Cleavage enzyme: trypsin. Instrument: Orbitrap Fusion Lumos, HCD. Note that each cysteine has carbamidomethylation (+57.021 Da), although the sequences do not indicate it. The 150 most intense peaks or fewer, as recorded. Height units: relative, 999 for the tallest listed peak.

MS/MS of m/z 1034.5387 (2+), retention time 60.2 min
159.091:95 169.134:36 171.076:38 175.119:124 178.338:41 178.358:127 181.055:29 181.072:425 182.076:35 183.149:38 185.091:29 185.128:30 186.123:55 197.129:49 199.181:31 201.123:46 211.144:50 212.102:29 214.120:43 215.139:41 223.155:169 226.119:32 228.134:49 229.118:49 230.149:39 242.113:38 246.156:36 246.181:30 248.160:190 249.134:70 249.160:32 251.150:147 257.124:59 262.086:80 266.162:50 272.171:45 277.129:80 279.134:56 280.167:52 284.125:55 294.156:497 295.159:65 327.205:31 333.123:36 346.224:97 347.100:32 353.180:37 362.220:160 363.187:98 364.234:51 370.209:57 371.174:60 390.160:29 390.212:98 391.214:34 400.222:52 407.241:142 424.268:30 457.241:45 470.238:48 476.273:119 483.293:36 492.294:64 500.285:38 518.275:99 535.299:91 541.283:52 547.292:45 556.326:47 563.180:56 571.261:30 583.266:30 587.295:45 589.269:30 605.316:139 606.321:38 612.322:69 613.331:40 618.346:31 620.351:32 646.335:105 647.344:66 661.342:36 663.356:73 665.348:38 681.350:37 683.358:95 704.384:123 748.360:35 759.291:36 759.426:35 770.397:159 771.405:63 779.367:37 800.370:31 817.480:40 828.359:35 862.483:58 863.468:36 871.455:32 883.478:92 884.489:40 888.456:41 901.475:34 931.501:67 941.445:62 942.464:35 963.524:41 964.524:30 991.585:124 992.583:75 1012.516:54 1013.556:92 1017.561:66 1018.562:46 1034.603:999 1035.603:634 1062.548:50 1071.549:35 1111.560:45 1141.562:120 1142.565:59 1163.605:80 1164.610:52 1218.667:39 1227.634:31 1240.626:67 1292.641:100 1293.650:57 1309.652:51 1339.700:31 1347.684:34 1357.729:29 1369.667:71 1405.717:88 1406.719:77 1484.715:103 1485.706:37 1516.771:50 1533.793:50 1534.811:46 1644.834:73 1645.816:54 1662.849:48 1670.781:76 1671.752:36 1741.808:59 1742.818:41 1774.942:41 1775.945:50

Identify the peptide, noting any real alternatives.
[Carbamyl]-HILQQLETMNIVELDTK, very likely

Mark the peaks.
b2 294.156
b1 181.072
y2 248.160
b3 407.241
y5 605.316
y6 704.384
y4 476.273
b5-NH3 646.335
y11 1292.641
b4-NH3 518.275
y3 363.187
b4 535.299
y12 1405.717
y10 1163.605
y12 isotope 1406.719
b5 663.356
y14-NH3 1644.834
y8 931.501
b2 isotope 295.159
internal-LQQ 370.209
y11 isotope 1293.650
y10 isotope 1164.610
y15 isotope 1775.945
y13 1533.793
a2 266.162
y13-NH3 1516.771
y9 1062.548
y5-H2O 587.295
b7-NH3 888.456
y15 1774.942
y2-H2O 230.149
y5 isotope 606.321
internal-ILQQ 483.293
b1 isotope 182.076
b11-NH3 1347.684
internal-NIV 327.205

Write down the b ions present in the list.
b1, b2, b3, b4 and b5.

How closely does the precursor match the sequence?
Calculated m/z: 1034.5408; error: -2.0 ppm.

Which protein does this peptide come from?
Small ribosomal subunit protein eS19z (RPS19A, Q9SGA6), residues 103 to 119 (shared; other genes: 1).